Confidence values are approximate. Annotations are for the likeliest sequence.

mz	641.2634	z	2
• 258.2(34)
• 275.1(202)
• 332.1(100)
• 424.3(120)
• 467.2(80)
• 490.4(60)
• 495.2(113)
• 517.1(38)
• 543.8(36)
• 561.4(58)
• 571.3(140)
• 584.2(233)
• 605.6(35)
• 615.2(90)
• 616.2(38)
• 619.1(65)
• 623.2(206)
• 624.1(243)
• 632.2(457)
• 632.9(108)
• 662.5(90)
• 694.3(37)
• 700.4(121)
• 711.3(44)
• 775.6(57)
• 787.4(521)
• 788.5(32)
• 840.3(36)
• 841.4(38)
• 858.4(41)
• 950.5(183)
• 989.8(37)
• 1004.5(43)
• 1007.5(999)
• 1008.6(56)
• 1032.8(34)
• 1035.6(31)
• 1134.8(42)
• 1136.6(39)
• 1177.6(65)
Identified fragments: 258.2 b_2-NH3 | 275.1 b_2 | 332.1 b_3 | 424.3 y_3 | 467.2 a_4 | 495.2 b_4 | 571.3 y_4 | 584.2 y_9++ | 632.2 prec-H2O++ | 694.3 b_6-NH3 | 700.4 y_5 | 711.3 b_6 | 787.4 y_6 | 788.5 y_6 M+1 | 840.3 b_7-H2O | 841.4 b_7-NH3 | 858.4 b_7 | 950.5 y_7 | 1004.5 b_8-NH3 | 1007.5 y_8 | 1008.6 y_8 M+1
Top hit: NC[+57.0215]GYSEFYNK, 99%
Modifications: carbamidomethylation on C2; Formula: C56H76N14O19S; Theoretical neutral mass: 1280.5132 Da; Precursor mass error: -0.7 ppm; Bonds covered: 7 of 9

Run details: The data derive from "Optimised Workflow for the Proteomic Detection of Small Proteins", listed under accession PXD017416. Biological source: Bacillus subtilis subsp. subtilis str. 168. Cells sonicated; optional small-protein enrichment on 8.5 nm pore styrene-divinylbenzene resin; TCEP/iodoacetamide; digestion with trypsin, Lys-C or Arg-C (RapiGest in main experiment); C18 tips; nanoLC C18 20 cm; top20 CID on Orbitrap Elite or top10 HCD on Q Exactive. Sample conditions: strain: 168 trp+; material: cells; extract: trypsin digest; method: LTQ Orbitrap Elite, CID. Proteolytic enzyme: trypsin. Tandem mass spectra were obtained by CID. The fragment scans are low resolution (about ±0.5 m/z).